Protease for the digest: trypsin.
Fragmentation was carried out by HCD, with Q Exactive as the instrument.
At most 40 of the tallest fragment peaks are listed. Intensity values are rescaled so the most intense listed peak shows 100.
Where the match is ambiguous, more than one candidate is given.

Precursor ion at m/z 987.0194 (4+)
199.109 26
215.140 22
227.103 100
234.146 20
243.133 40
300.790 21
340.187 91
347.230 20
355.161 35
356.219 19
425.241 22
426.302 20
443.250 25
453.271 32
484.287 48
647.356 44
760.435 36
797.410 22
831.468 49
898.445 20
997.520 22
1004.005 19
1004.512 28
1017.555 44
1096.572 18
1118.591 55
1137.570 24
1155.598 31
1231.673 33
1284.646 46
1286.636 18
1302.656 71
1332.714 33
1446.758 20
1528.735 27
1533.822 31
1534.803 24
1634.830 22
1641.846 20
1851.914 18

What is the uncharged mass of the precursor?
The value is 3944.048 Da, the product of (m/z − 1.00728) and 4.

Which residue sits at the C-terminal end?
Lysine (K).

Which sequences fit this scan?
  ELLSPQETVGTFPELILAGVDTTSNTLTWALYHLSK, 0.98

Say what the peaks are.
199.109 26 PE-CO internal
215.140 22 a2
227.103 100 PE internal
234.146 20 y2
243.133 40 b2
300.790 21 none
340.187 91 PEL internal
347.230 20 y3
355.161 35 PQE internal
356.219 19 b3
425.241 22 b4-H2O
426.302 20 none
443.250 25 b4
453.271 32 PELI internal
484.287 48 y4
647.356 44 y5
760.435 36 y6
797.410 22 b7
831.468 49 y7
898.445 20 b8
997.520 22 b9
1004.005 19 y18 2+
1004.512 28 y18 2+ M+1
1017.555 44 y8
1096.572 18 none
1118.591 55 y9
1137.570 24 b11-H2O
1155.598 31 b11
1231.673 33 y10
1284.646 46 b12-H2O
1286.636 18 none
1302.656 71 b12
1332.714 33 y11
1446.758 20 y12
1528.735 27 b14
1533.822 31 y13
1534.803 24 none
1634.830 22 y14
1641.846 20 b15
1851.914 18 none

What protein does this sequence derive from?
Sterol 26-hydroxylase, mitochondrial (Cyp27a1, P17178), residues 320 to 355 (other genes whose proteins hold it: 1).

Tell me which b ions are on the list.
b2, b3, b4, b7, b8, b9, b11, b12, b14 and b15.